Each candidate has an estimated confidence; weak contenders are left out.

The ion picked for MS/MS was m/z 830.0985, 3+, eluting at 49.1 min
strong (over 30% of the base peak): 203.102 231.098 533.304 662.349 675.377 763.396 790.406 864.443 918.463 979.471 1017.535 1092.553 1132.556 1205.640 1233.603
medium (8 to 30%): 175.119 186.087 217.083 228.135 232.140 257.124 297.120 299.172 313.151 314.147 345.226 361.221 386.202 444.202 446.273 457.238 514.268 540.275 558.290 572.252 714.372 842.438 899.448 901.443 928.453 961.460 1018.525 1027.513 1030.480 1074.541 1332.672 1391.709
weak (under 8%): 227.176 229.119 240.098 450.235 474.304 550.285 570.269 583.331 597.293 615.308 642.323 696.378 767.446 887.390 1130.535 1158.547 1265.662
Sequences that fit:
1) LGSQATGVQGQAGQLLDTTESTLGR (0.99)
Modified residues: none
Calculated monoisotopic mass: 2487.2565 Da
Error: +6.9 ppm
Intensity explained: 59%
Bond coverage: 19 of 24
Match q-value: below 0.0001
Measured neutral mass: 2487.274 Da
Order not shown by the fragments: L1-Q4, A12-Q14
Fragment assignments: 175.119 [y1], 186.087 [int(QG)], 203.102 [int(TT)], 217.083 [int(DT)], 227.176 [int(LL)], 228.135 [int(VQ)], 229.119 [int(LD)], 231.098 [int(TE)], 232.140 [y2], 257.124 [int(GQA)], 299.172 [int(GQL)], 314.147 [int(QGQ)], 345.226 [y3], 386.202 [b4], 446.273 [y4], 457.238 [b5], 533.304 [y5], 540.275 [b6-H2O], 558.290 [b6], 597.293 [b7-H2O], 615.308 [b7], 662.349 [y6], 714.372 [b8], 763.396 [y7], 842.438 [b9], 864.443 [y8], 899.448 [b10], 961.460 [y9-H2O], 979.471 [y9], 1027.513 [b11], 1074.541 [y10-H2O], 1092.553 [y10], 1205.640 [y11]

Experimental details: Organism(s): Mus musculus. The protease used was trypsin. Spectra from Q Exactive.